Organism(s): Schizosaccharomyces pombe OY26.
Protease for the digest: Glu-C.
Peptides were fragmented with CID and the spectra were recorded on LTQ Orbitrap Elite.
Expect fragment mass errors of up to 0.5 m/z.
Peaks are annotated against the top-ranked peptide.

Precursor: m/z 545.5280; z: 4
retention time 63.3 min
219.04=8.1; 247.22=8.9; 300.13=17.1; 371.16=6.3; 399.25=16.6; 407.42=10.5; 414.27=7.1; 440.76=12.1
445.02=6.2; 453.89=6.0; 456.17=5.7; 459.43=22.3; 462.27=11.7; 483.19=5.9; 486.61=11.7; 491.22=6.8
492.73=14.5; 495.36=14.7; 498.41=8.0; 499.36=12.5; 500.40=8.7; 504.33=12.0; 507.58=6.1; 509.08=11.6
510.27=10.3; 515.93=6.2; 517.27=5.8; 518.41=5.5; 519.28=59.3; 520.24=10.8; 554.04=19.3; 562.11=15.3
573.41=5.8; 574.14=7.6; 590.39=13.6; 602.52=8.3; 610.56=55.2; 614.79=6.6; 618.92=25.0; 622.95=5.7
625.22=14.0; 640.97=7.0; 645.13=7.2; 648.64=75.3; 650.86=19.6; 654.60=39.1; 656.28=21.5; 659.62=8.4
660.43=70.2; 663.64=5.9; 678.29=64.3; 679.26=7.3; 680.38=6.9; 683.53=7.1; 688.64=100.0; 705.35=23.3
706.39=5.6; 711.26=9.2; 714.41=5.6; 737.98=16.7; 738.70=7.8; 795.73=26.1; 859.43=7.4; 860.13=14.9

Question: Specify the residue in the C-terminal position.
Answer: E = glutamate.

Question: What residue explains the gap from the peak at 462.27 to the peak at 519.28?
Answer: The spacing comes out at 57.01. That corresponds to glycine (G), residue mass 57.02.

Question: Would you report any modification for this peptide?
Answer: No modification to report.

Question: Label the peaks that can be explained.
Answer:
* 219.04 = y(2)
* 247.22 = a(2)
* 407.42 = b(11)+++
* 459.43 = b(13)+++
* 462.27 = y(4)
* 504.33 = b(9)++
* 517.27 = b(4)-H2O
* 519.28 = y(5)
* 520.24 = y(5) isotope
* 554.04 = b(10)++
* 590.39 = y(6)
* 610.56 = b(11)++
* 654.60 = b(19)+++
* 678.29 = b(20)+++
* 688.64 = b(13)++
* 705.35 = y(7)
* 706.39 = y(7) isotope
* 737.98 = b(14)++
* 795.73 = b(15)++
* 859.43 = b(17)++

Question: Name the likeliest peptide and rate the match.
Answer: HHPYAQTATVLVGVDAGSRAE [99%]

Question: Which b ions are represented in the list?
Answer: b9, b10, b11, b13, b14, b15, b17, b19 and b20.

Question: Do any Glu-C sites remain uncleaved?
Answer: Missed sites: 0.